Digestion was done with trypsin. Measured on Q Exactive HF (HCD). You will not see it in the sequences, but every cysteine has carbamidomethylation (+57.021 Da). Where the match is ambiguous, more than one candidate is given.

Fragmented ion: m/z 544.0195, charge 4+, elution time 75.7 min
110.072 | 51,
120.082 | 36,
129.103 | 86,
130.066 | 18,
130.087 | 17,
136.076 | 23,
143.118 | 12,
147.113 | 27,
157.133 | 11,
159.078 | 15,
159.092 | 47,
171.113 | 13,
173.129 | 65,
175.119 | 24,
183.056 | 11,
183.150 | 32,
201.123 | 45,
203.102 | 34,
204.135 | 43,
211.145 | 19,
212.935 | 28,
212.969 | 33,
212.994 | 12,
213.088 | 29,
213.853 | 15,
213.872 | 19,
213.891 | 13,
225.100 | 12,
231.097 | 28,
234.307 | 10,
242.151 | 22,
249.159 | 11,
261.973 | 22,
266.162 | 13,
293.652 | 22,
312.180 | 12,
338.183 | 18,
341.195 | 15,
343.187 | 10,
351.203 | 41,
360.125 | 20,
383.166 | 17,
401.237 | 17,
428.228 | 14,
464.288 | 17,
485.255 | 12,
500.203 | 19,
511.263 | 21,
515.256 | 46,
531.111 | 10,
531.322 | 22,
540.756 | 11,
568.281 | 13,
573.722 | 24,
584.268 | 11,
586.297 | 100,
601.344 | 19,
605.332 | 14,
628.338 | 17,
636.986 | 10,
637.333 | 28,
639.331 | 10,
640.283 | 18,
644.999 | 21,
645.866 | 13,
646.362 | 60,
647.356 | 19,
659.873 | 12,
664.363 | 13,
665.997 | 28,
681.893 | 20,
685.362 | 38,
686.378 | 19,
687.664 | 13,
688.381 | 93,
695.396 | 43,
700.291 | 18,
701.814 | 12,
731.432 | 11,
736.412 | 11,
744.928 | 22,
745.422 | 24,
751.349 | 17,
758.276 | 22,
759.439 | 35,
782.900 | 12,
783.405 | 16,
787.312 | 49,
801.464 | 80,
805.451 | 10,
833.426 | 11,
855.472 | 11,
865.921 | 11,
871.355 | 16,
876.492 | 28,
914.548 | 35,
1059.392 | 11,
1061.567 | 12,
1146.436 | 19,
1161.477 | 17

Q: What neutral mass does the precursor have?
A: 2172.049 Da, found by subtracting 1.00728 from the m/z and multiplying the difference by 4.

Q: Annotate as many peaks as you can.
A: 147.113 [y1 +K], 204.135 [y2 +G], 351.203 [y3 +F], 464.288 [y4 +L], 601.344 [y5 +H], 688.381 [y6 +S], 801.464 [y7 +I], 401.237 [y7²⁺], 914.548 [y8 +I], 637.333 [y11²⁺ +PDM(+15.99)], 201.123 [b2 +IS], 129.103 [y1-H2O], 130.087 [y1-NH3], 605.332 [y11-CH4SO²⁺], 628.338 [y11-H2O²⁺], 173.129 [a2], 338.183 [internal-ISH], 360.125 [internal-M(+15.99)PD], 485.255 [internal-SHLF], 110.072 [imm. H], 120.082 [imm. F], 159.092 [imm. W]

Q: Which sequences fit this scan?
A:
1. ISGWTHAM(+15.99)PDM(+15.99)IISHLFGK, probability 0.99